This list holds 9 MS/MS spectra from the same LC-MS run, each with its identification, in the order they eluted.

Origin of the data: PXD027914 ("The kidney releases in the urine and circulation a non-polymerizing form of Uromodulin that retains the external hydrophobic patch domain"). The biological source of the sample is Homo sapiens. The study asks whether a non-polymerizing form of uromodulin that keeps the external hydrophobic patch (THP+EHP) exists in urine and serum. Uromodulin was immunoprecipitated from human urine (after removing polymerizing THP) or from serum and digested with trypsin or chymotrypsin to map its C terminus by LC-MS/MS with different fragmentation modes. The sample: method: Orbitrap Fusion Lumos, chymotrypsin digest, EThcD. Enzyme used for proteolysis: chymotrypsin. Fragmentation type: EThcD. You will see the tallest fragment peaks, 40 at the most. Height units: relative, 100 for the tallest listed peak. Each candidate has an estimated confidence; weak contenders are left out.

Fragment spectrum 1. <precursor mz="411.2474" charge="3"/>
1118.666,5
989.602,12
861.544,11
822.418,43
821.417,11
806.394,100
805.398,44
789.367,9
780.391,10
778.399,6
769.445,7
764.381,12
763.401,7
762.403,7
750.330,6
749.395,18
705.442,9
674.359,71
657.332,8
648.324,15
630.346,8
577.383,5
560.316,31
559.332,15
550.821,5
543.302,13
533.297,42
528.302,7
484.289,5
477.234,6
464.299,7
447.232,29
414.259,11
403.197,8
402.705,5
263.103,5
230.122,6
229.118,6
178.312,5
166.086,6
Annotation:
c_4 464.299
z_4 528.302
b_9++ 550.821
c_9++ 559.332
c_5 577.383
c_6 705.442
z_6 769.445
c_7 861.544
c_8 989.602
Interpretation: LHPVLQRQQL
ID confidence: 90%
Not ruled out: none close
Chemical formula: C55H94N18O14
Intensity explained: 12%
Bond coverage: 6 of 9
Precursor neutral mass: 1230.720 Da

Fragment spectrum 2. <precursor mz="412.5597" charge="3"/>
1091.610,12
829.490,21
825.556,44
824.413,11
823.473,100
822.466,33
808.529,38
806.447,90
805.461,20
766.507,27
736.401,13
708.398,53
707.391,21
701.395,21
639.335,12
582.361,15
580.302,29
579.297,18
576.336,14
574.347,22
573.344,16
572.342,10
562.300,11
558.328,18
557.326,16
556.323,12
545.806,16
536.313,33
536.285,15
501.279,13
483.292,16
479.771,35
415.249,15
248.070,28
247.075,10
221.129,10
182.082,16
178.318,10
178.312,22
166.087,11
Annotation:
y_1 182.082
c_7++ 415.249
c_8++ 479.771
c_4 501.279
z_4 536.285
c_9++ 536.313
z_9++ 545.806
y_5 639.335
c_6 701.395
z_6 736.401
c_7 829.490
z_9+H 1091.610
Interpretation: ERPTLSKELY
ID confidence: 99%
Not ruled out: none close
Chemical formula: C55H90N14O18
Intensity explained: 23%
Bond coverage: 7 of 9
Precursor neutral mass: 1234.657 Da

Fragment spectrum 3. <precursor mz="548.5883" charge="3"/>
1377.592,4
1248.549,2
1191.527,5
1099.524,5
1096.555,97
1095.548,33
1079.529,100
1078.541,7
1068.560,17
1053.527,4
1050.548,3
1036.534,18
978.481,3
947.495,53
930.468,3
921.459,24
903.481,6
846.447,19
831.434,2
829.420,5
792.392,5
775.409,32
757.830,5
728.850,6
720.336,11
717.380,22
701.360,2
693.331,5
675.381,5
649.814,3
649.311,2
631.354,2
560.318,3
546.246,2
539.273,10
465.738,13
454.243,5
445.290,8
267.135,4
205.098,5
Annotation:
y_1 205.098
c_4 454.243
z_5 546.246
c_12++ 649.814
c_13++ 693.331
b_14++ 720.336
c_14++ 728.850
z_14++ 757.830
c_10 1099.524
z_11 1191.527
z_12 1248.549
z_13 1377.592
Interpretation: LHEGKAEMADQASAW
ID confidence: 90%
Not ruled out: none close
Chemical formula: C70H106N20O24S
Intensity explained: 10%
Bond coverage: 8 of 14
Precursor neutral mass: 1642.743 Da

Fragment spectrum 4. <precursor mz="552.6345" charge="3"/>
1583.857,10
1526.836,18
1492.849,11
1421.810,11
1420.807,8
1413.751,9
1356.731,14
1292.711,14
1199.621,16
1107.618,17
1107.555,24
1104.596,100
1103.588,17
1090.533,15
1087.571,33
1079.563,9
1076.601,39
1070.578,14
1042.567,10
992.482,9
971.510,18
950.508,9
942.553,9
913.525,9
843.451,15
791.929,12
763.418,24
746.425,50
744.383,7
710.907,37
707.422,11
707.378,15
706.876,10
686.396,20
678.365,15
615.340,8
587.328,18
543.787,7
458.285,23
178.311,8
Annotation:
c_5 458.285
c_6 587.328
z_5 615.340
z_11++ 678.365
c_7 686.396
z_12++ 706.876
z_12++ 13C 707.378
c_13++ 710.907
z_6 744.383
c_14++ 746.425
z_13++ 763.418
z_14++ 791.929
z_7 843.451
c_9 913.525
z_8 971.510
c_10 1042.567
z_9 1070.578
z_10 1199.621
c_12 1292.711
z_11+H 1356.731
z_12+H 1413.751
c_13 1420.807
c_13 13C 1421.810
z_13+H 1526.836
z_14+H 1583.857
Interpretation: GGLGREVQVEHIKAY
ID confidence: 99%
Not ruled out: none close
Chemical formula: C73H118N22O22
Intensity explained: 56%
Bond coverage: 13 of 14
Precursor neutral mass: 1654.882 Da

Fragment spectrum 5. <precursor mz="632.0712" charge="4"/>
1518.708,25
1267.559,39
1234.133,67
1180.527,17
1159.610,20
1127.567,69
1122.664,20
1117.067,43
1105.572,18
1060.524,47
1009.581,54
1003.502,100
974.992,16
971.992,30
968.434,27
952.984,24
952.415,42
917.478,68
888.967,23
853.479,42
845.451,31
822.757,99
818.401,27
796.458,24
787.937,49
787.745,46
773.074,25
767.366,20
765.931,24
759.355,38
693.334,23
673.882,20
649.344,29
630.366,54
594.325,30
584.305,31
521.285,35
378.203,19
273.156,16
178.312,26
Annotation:
c_3 273.156
z_4 521.285
c_6 584.305
y_5 594.325
c_12++ 630.366
c_13++ 673.882
z_6 693.334
z_14++ 759.355
y_14++ 767.366
c_23+++ 787.745
c_15++ 787.937
c_8 796.458
c_16++ 845.451
c_9 853.479
c_17++ 888.967
c_18++ 917.478
z_9 952.415
y_9 968.434
z_18++ 971.992
c_19++ 974.992
c_20++ 1003.502
c_10 1009.581
c_21++ 1060.524
c_22++ 1117.067
c_11 1122.664
z_21++ 1127.567
z_11 1180.527
z_12 1267.559
z_14+H 1518.708
Interpretation: TGPDPVLVGRLHSDIDSGDGNIKY
ID confidence: 99%
Not ruled out: none close
Chemical formula: C109H173N31O38
Intensity explained: 74%
Bond coverage: 17 of 23
Precursor neutral mass: 2524.256 Da

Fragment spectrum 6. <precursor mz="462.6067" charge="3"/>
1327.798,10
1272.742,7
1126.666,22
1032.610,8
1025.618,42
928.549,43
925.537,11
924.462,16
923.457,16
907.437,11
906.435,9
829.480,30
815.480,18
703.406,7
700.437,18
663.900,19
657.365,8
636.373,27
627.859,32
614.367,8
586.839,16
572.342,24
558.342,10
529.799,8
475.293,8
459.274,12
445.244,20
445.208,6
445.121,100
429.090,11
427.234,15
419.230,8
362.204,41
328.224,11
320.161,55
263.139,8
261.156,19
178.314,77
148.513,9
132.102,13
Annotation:
y_1 132.102
c_2 261.156
y_3 328.224
c_3 362.204
z_4 459.274
y_4 475.293
b_9++ 529.799
z_5 558.342
c_5 572.342
c_10++ 586.839
b_11++ 627.859
c_11++ 636.373
c_6 700.437
y_6 703.406
z_7 815.480
c_7 829.480
y_8 928.549
z_9 1025.618
z_10 1126.666
Interpretation: KDTLPKEVFPVL
ID confidence: 99%
Not ruled out: none close
Chemical formula: C66H108N14O18
Intensity explained: 48%
Bond coverage: 10 of 11
Precursor neutral mass: 1384.798 Da

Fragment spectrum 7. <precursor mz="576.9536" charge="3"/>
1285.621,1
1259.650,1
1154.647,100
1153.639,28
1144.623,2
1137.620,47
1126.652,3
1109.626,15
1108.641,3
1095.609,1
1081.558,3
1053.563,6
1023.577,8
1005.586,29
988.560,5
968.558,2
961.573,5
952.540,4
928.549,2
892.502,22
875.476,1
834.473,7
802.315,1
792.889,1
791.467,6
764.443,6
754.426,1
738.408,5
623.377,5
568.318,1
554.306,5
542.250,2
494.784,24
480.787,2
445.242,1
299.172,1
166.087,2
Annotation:
y_1 166.087
c_4 445.242
z_14++ 792.889
z_7 802.315
c_8 928.549
c_10 1144.623
c_11 1259.650
z_11 1285.621
Interpretation: QALDELLKSEDSHPF
ID confidence: 90%
Not ruled out: none close
Chemical formula: C76H117N19O27
Intensity explained: 3%
Bond coverage: 6 of 14
Precursor neutral mass: 1727.839 Da
Probably mixed in: NAITHLPAGIF/2 at m/z 577.32, with b_3 299.172, y_7 754.426, b_9 875.476, y_9 968.558, b_10 988.560

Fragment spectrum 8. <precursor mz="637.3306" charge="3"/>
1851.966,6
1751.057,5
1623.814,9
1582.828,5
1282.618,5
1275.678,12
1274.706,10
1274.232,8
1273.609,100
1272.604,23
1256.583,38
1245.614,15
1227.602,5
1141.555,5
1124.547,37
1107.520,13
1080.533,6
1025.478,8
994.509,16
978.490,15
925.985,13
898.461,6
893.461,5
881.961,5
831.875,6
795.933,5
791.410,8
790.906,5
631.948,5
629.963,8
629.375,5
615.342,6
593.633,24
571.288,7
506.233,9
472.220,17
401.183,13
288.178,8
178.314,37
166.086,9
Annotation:
c_2 288.178
c_5 629.375
c_14++ 791.410
z_12 1282.618
z_15 1623.814
Interpretation: NRDIIHPTQDFGGLDVL
ID confidence: 90%
Not ruled out: none close
Chemical formula: C84H132N24O27
Intensity explained: 6%
Bond coverage: 3 of 16
Precursor neutral mass: 1908.970 Da

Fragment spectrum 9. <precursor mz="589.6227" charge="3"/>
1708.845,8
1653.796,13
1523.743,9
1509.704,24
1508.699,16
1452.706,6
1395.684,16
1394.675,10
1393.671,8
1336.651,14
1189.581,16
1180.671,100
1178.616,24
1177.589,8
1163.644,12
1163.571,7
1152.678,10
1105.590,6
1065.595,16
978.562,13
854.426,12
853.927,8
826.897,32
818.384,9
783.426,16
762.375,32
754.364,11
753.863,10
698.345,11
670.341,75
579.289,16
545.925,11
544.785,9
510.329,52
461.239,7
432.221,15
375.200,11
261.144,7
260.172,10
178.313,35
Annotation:
c_2 260.172
y_2 261.144
c_3 375.200
c_4 432.221
c_5 579.289
c_12++ 698.345
b_13++ 753.863
b_13++ 13C 754.364
c_13++ 762.375
b_14++ 818.384
z_10 1189.581
z_11 1336.651
z_12 1393.671
z_12+H 1394.675
c_12 1395.684
z_13 1508.699
z_13+H 1509.704
c_13 1523.743
Interpretation: NKDGFRDFPAMVQEL
ID confidence: 98%
Not ruled out: none close
Chemical formula: C78H119N21O24S
Intensity explained: 34%
Bond coverage: 7 of 14
Precursor neutral mass: 1765.846 Da